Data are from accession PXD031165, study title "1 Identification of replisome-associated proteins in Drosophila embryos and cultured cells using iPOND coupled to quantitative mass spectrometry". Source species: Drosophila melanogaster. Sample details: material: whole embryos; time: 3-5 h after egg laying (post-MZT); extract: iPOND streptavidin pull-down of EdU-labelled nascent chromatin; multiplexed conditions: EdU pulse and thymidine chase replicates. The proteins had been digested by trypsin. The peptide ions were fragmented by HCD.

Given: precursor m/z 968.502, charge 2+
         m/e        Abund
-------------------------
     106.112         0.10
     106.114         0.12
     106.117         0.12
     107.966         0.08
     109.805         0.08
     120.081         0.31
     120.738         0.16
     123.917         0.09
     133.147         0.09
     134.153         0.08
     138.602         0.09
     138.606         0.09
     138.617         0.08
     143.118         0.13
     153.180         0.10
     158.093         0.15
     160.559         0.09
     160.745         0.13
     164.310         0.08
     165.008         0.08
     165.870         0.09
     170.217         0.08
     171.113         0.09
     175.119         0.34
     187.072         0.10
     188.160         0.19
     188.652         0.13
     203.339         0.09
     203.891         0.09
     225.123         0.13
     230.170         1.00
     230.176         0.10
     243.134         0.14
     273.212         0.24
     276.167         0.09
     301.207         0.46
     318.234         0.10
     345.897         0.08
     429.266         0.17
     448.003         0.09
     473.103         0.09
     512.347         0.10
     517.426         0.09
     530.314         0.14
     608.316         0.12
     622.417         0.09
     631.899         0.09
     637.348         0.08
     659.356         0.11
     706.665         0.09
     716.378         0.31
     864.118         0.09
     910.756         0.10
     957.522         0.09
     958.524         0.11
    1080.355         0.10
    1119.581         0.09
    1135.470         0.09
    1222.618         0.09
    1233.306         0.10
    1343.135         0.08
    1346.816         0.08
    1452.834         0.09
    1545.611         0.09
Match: [+229.1629]-AQTEGLQLEENAFTR
P(correct): 0.99
Modified residues: a TMT 6/10/11-plex tag on the N-terminus
Formula: C80[13C]4H135N22[15N]O29
Theoretical neutral mass: 1934.9901 Da
Share of listed intensity explained: 43%
Backbone bonds with an ion: 9 of 14
Protein: RuvB-like helicase 1 (pont, Q9VH07)
Position in protein: 379-393
Measured neutral mass: 1934.989 Da
Marked peaks:
120.081	imm. F
158.093	y1-NH3
175.119	y1
230.170	intact tag
273.212	a1
276.167	y2
301.207	b1
429.266	b2
530.314	b3
608.316	y5
659.356	b4
716.378	b5
957.522	b7
958.524	b7 isotope